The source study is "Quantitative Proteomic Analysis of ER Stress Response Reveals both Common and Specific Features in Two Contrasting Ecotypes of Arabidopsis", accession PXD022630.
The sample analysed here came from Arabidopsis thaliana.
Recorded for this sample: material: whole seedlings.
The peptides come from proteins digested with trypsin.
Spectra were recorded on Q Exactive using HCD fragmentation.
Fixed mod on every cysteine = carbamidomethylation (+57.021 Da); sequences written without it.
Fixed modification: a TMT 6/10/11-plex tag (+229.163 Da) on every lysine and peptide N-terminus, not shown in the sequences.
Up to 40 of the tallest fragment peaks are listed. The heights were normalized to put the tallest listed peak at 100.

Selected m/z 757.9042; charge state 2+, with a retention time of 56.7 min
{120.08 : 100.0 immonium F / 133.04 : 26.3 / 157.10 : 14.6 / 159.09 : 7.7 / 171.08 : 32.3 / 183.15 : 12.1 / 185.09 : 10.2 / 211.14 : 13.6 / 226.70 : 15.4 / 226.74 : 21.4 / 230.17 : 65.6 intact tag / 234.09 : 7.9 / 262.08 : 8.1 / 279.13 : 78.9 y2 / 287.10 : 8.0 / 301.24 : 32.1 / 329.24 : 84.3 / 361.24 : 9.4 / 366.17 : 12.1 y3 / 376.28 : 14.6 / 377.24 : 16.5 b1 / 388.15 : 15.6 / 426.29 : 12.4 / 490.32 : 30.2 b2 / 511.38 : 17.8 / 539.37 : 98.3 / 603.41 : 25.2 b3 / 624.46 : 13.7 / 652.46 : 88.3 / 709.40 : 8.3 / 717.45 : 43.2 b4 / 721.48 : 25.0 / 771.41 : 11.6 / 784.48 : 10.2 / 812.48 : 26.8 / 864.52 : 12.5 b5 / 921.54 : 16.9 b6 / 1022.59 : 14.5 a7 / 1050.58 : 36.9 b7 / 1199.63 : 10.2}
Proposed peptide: FLLNFGEVSPY, probability 0.99
Mods: only the fixed ones
Mass error: -5.4 ppm
Explained intensity: 41%
Measured neutral mass: 1513.794 Da
Peptide ends: one end was not made by the enzyme
Stretches of unproven order: P10-Y11